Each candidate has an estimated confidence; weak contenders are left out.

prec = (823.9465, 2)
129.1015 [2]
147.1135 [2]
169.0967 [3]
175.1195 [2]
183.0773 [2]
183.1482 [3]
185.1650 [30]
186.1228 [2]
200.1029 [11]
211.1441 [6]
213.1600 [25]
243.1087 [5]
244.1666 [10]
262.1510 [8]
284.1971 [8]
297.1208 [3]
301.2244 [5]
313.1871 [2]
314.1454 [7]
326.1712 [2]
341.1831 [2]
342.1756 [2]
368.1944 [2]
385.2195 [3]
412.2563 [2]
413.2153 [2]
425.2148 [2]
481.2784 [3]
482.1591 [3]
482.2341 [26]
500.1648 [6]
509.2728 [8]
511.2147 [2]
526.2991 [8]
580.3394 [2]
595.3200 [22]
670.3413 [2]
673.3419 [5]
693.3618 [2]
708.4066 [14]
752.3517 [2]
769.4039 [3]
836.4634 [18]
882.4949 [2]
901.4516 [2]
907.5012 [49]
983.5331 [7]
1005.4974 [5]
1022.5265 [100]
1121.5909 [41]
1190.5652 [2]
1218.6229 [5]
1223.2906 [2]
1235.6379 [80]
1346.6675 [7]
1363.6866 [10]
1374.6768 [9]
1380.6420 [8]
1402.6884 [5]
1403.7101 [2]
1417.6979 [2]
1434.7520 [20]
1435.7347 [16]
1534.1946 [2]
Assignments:
y1 175.1195
y2 262.1510
y3 425.2148
y4 482.2341
y5 595.3200
y6 708.4066
y7 836.4634
y8 907.5012
y9 1022.5265
y10 1121.5909
y11 1235.6379
y12 1363.6866
b2 213.1600
b3 284.1971
b4 412.2563
b5 526.2991
y9-NH3 1005.4974
y11-NH3 1218.6229
y12-NH3 1346.6675
y12-H2O²⁺ 673.3419
y13-NH3 1417.6979
b5-NH3 509.2728
a2 185.1650
int AQ 200.1029
int QN 243.1087
int LAQ 313.1871
int AQN 314.1454
int QNV 342.1756
int AQNV 413.2153
Sequence: VLAQNVDAQLLGYSR - confident
Modified residues: none | Formula: C72H119N21O23 | Calculated mass: 1645.8788 Da | Mass error: -0.2 ppm | Matched intensity: 78% | Protein: Hexosyltransferase (LOC113494415, A0A7E5VJS7) | Position in protein: 203-217 | Precursor neutral mass: 1645.878 Da

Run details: The study's record names Spodoptera frugiperda and Trichoplusia ni. The sample: strain: High Five; material: cells; extract: tryptic peptides, high pH reversed-phase prefractionated; method: MaxQuant Andromeda peak list, HCD FTMS. enzyme=trypsin. The peak lists were processed by MaxQuant, which moves fragments of known charge to their 1+ m/z.